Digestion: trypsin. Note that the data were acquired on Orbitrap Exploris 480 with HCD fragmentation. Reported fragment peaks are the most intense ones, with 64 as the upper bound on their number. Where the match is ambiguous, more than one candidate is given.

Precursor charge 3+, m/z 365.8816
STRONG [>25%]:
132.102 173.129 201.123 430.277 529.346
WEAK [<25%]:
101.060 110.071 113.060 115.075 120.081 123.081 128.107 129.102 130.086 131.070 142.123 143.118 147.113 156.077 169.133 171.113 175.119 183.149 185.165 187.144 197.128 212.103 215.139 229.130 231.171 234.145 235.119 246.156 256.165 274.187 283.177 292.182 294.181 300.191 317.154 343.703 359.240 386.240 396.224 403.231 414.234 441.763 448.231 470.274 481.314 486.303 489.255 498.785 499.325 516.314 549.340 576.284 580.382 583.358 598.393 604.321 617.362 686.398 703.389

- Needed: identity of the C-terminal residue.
  That is lysine (K).

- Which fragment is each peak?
  - 147.113: y1 +K
- 294.181: y2 +F
- 197.128: y3++ +V
- 549.340: y5 +GV
- 686.398: y6 +H
- 343.703: y6++
- 441.763: y8++ +PV
- 470.274: y9++ +G
- 498.785: y10++ +G
- 604.321: b7
- 703.389: b8 +V
- 130.086: y1-NH3
- 129.102: a2
- 110.071: immonium H
- 120.081: immonium F

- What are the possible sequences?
  1) VGGPVHGVVFK | 0.99